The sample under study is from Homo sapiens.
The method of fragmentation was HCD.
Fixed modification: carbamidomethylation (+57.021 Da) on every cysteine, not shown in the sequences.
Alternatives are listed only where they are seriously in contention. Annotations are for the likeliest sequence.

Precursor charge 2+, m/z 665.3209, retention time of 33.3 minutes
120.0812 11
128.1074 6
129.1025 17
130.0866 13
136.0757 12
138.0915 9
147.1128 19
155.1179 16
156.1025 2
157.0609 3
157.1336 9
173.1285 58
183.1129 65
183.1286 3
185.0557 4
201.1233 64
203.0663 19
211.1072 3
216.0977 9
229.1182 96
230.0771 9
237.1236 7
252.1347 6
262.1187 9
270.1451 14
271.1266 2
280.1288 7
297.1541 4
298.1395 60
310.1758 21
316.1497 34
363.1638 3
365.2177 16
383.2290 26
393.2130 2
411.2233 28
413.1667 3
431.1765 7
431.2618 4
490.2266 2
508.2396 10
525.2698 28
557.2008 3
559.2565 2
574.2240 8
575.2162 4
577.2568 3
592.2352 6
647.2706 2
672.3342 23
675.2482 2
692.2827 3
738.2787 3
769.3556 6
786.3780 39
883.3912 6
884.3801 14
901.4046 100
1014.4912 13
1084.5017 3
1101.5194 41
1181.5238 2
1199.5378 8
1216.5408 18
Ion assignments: Imm-F = 120.08; y1-H2O = 129.10; y1-NH3 = 130.09; Imm-Y = 136.08; y1 = 147.11; int(DS-H2O) = 185.06; a2 = 201.12; int(DS) = 203.07; b2-H2O = 211.11; int(NT) = 216.10; b2 = 229.12; int(DN) = 230.08; int(NF) = 262.12; b3-H2O = 298.14; y2 = 310.18; b3 = 316.15; int(FNT) = 363.16; y3-H2O = 393.21; y3 = 411.22; int(DSID) = 431.18; int(IDNF) = 490.23; y4-NH3 = 508.24; y4 = 525.27; y5 = 672.33; y6-NH3 = 769.36; y6 = 786.38; y7-H2O = 883.39; y7-NH3 = 884.38; y7 = 901.40; y8 = 1014.49; y9-NH3 = 1084.50; y9 = 1101.52; y10 = 1216.54
ID: IDSIDNFNTYK [99%]
Calculated mass: 1328.6248 Da
Matched intensity: 71%
Protein match: ERO1-like protein beta (ERO1B, Q86YB8)
Protein positions: 46-56
Taxon: Homo sapiens
Neutral mass: 1328.627 Da
Residues the ladder does not order: none